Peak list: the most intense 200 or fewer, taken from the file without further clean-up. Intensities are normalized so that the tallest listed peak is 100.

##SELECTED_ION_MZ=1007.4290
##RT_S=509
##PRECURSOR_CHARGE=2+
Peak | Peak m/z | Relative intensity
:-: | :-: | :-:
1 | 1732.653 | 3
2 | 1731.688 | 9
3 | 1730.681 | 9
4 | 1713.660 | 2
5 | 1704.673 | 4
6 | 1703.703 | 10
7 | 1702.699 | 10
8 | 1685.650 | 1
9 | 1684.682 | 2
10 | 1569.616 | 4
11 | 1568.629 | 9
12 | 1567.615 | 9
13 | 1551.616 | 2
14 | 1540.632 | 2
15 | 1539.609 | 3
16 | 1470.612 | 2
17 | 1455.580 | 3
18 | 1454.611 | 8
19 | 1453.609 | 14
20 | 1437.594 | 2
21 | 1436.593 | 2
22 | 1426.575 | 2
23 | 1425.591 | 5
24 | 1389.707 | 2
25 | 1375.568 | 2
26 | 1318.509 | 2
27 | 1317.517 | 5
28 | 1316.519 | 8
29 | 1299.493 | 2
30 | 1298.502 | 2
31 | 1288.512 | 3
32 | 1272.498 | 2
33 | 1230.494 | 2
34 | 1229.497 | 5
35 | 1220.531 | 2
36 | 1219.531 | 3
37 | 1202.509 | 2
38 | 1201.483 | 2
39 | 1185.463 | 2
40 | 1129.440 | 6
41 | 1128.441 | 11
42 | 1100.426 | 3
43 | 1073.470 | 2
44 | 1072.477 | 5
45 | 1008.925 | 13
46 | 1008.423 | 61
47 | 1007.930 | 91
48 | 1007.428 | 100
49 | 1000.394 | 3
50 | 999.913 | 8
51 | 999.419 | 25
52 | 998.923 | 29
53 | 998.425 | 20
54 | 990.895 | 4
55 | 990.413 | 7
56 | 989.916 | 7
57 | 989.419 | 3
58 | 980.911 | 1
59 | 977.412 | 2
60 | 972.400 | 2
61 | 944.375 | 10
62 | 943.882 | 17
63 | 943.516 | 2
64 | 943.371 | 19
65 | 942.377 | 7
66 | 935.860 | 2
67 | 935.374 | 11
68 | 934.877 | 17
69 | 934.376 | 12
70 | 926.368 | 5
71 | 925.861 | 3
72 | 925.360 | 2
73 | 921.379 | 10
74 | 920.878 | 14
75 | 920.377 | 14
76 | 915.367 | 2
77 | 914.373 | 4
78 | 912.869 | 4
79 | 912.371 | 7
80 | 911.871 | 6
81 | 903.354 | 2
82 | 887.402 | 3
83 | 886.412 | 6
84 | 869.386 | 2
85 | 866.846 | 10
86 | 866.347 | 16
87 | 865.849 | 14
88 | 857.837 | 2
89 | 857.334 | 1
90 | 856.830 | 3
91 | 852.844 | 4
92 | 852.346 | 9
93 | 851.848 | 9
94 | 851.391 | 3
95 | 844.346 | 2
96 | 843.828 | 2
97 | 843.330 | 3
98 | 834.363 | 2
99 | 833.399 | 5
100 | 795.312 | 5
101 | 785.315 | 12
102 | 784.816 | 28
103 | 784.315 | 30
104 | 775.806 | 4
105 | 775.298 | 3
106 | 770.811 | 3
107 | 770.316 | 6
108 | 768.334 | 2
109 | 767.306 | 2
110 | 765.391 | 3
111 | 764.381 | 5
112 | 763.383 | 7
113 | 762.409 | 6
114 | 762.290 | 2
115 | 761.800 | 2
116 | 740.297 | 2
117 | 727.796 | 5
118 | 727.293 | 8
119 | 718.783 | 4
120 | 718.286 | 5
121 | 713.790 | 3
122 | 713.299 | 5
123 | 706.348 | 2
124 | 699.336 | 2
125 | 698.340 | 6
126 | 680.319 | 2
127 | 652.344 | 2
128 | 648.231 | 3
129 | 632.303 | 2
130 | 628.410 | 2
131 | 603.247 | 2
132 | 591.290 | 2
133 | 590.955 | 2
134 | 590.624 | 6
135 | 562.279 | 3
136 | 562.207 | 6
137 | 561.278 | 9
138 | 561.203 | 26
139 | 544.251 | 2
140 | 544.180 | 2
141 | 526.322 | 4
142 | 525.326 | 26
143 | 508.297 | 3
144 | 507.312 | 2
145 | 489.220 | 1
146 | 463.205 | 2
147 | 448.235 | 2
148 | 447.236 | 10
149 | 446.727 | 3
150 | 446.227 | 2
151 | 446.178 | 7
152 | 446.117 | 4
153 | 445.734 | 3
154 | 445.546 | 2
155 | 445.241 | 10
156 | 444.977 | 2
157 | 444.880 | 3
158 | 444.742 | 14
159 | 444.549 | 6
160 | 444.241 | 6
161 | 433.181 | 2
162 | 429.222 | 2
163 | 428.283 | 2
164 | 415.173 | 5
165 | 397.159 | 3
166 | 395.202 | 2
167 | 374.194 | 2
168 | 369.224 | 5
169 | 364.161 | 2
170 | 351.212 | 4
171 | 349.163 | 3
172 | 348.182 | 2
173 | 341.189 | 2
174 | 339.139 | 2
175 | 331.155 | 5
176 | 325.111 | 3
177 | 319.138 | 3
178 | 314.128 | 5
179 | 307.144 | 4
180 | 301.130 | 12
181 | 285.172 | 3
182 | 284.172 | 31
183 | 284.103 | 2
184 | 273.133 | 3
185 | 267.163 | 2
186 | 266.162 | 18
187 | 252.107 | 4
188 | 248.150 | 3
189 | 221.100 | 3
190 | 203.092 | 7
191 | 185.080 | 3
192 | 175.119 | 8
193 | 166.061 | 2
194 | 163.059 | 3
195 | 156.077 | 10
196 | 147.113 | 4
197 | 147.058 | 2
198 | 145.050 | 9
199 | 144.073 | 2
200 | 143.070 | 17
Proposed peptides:
* C[+57.0215]R[+14.0157]DDSFFGETSHNYHK [85%]
Modified residues: carbamidomethylation on C1 and methylation on R2 | Elemental formula: C86H120N26O29S | Intensity explained: 61% | Backbone bonds with an ion: 13 of 15 | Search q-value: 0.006 | Species: Homo sapiens | Observed mass: 2012.843 Da
Identified fragments: 147.113 y1, 252.107 HN internal, 266.162 y2-H2O, 267.163 y2-H2O 13C, 273.133 YH-CO internal, 284.172 y2, 301.130 YH internal, 314.128 b2-NH3, 331.155 b2, 339.139 SHN internal, 415.173 HNY internal, 429.222 y3-H2O, 446.178 b3, 447.236 y3, 448.235 y3 13C, 544.180 b4-NH3, 544.251 y4-NH3, 561.203 b4, 561.278 y4, 562.207 b4 13C, 562.279 y4 13C, 648.231 b5, 698.340 y5, 718.286 b12-H2O 2+, 718.783 b12-H2O 2+ 13C, 727.293 b12 2+, 727.796 b12 2+ 13C, 768.334 y6-NH3, 775.298 b13-H2O 2+, 775.806 b13-NH3 2+, 784.315 b13 2+, 784.816 b13 2+ 13C, 785.315 b13 2+ 13C2, 795.312 b6, 856.830 b14-H2O 2+, 857.334 b14-H2O 2+ 13C, 857.837 b14-H2O 2+ 13C2, 865.849 b14 2+, 866.347 b14 2+ 13C, 866.846 b14 2+ 13C2, 869.386 y7-NH3, 886.412 y7, 925.360 b7-NH3, 925.861 b15-NH3 2+, 926.368 b15-NH3 2+ 13C, 934.376 b15 2+, 934.877 b15 2+ 13C, 935.374 b15 2+ 13C2, 942.377 b7, 998.425 precursor-H2O 2+, 998.923 precursor-NH3 2+, 999.419 precursor-NH3 2+ 13C, 999.913 precursor-NH3 2+ 13C2, 1007.428 precursor 2+, 1007.930 precursor 2+ 13C, 1008.423 precursor 2+ 13C2, 1008.925 precursor 2+ 13C3, 1072.477 y9, 1128.441 b9, 1129.440 b9 13C, 1202.509 y10-NH3, 1219.531 y10, 1220.531 y10 13C, 1229.497 b10, 1230.494 b10 13C, 1298.502 b11-H2O, 1299.493 b11-NH3, 1316.519 b11, 1317.517 b11 13C, 1318.509 b11 13C2, 1567.615 b13, 1568.629 b13 13C, 1702.699 a14, 1703.703 a14 13C, 1713.660 b14-NH3, 1730.681 b14, 1731.688 b14 13C

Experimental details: The biological material was derived from Homo sapiens. Recorded for this sample: strain: MDA-MB-231; material: cell lysate; genotype: stable Flag-NUSAP1 expression; health: triple-negative breast cancer; treatment: MG132; dose: 10 µM; time: 6 h; extract: anti-Flag immunoprecipitation. The protease here was trypsin. Mass spectrometer: Q Exactive HF. Fragmentation method: HCD.